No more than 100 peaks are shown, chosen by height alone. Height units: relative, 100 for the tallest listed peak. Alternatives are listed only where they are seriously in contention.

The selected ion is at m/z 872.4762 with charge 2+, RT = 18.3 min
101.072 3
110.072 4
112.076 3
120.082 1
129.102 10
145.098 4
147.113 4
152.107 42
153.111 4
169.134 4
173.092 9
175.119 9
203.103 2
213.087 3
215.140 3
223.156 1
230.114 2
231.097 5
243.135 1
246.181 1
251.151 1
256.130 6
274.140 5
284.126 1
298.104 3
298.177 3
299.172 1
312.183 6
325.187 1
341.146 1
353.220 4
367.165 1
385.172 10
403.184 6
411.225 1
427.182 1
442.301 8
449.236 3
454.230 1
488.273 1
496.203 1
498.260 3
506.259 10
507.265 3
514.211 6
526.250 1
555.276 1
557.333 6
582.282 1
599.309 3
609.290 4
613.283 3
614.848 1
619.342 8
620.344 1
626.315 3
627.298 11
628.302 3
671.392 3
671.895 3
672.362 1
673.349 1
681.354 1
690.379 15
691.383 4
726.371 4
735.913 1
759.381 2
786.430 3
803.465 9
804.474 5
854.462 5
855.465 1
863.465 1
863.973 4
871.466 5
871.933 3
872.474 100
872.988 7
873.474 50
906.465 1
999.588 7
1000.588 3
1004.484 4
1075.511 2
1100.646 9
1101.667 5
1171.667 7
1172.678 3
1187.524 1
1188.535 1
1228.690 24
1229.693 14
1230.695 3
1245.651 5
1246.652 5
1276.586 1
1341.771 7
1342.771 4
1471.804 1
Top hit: TATELGATK(cr)IALGHHR
Assignment confidence: 99%
Mods: crotonylation on K9; Error: -2.8 ppm; Bond coverage: 13 of 15; Source protein: tRNA-cytidine(32) 2-sulfurtransferase (ttcA, Q8X8Q5); Organism: Escherichia coli; Measured neutral mass: 1742.938 Da; Residues whose order the peaks leave open: T1-A2
Explained peaks: 175.119 is y1+, 449.236 is y3+, 506.259 is y4+, 619.342 is y5+, 690.379 is y6+, 803.465 is y7+, 999.588 is y8+, 1100.646 is y9+, 1171.667 is y10+, 1228.690 is y11+, 614.848 is y11++, 1341.771 is y12+, 671.392 is y12++, 735.913 is y13++, 786.430 is y14++, 173.092 is b2+, 274.140 is b3+, 403.184 is b4+, 673.349 is y6-NH3+, 256.130 is b3-H2O+, 385.172 is b4-H2O+, 498.260 is b5-H2O+, 555.276 is b6-H2O+, 626.315 is b7-H2O+, 145.098 is a2+, 863.465 is p-H2O++, 863.973 is p-NH3++, 872.474 is p++, 203.103 is internal TE-CO, 213.087 is internal TE-H2O, 215.140 is internal EL-CO, 230.114 is internal GAT, 231.097 is internal TE, 243.135 is internal EL, 298.177 is internal TK(cr), 110.072 is imm(H), 507.265 is y4+ isotope, 620.344 is y5+ isotope, 671.895 is y12++ isotope, 691.383 is y6+ isotope, 804.474 is y7+ isotope, 1000.588 is y8+ isotope, 1172.678 is y10+ isotope, 1229.693 is y11+ isotope, 1230.695 is y11+ 2nd isotope, 1342.771 is y12+ isotope

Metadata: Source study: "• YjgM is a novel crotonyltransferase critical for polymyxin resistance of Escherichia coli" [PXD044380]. Sample organism: Escherichia coli. Sample details: material: whole-cell protein; genotype: wild type; extract: crotonyl-lysine peptide enrichment. The protease used was trypsin. Instrument: Q Exactive; fragmentation: HCD.